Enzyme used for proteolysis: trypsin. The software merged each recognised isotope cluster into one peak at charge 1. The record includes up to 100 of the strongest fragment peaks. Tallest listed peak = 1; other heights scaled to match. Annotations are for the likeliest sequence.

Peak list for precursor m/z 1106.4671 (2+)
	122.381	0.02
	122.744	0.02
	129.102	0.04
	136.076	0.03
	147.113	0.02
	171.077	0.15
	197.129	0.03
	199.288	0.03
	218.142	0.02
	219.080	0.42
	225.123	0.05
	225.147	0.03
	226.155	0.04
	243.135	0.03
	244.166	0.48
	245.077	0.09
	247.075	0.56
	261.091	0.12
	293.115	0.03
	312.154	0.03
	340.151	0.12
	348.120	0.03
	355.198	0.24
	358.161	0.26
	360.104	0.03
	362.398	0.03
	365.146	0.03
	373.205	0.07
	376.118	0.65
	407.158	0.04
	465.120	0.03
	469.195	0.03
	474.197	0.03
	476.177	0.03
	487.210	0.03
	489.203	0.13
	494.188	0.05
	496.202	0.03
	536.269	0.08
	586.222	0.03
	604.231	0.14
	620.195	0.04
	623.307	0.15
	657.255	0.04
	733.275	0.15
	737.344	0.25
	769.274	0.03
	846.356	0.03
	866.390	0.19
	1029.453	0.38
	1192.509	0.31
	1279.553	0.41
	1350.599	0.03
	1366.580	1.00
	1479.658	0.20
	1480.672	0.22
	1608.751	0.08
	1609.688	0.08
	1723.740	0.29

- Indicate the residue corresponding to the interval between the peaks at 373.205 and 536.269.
  Observed 163.064, residue mass 163.063, matched to tyrosine (Y).

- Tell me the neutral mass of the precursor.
  The m/z less the proton mass (1.00728), all multiplied by 2, is 2210.920 Da.

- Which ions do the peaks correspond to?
  147.113 y1; 244.166 y2; 373.205 y3; 536.269 y4; 623.307 y5; 737.344 y6; 866.390 y7; 1029.453 y8; 1192.509 y9; 1279.553 y10; 1366.580 y11; 1479.658 y12; 1723.740 y14; 247.075 b2; 376.118 b3; 489.203 b4; 604.231 b5; 733.275 b6; 846.356 b7; 129.102 y1-H2O; 226.155 y2-H2O; 355.198 y3-H2O; 586.222 b5-H2O; 219.080 a2; 348.120 a3; 225.123 EL-H2O internal; 243.135 EL internal; 245.077 DE internal; 261.091 ME internal; 293.115 YE internal; 340.151 ELD-H2O internal; 358.161 ELD internal; 365.146 NSY internal; 407.158 YEN internal; 494.188 YENS internal; 136.076 Y immonium; 1480.672 y12 M+1

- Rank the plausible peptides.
  DMELDELSSYYENSYEPK (near certain, 99%)

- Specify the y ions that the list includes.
  y1, y2, y3, y4, y5, y6, y7, y8, y9, y10, y11, y12 and y14.

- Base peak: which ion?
  It is y11 at m/z 1366.580: the last 11 residues (SSYYENSYEPK), charge 1+.

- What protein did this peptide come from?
  SFRICE_001708 (SFRICE_001708, A0A2H1WYJ3, Spodoptera frugiperda), residues 54 to 71 (not unique: other genes encoding it, 2).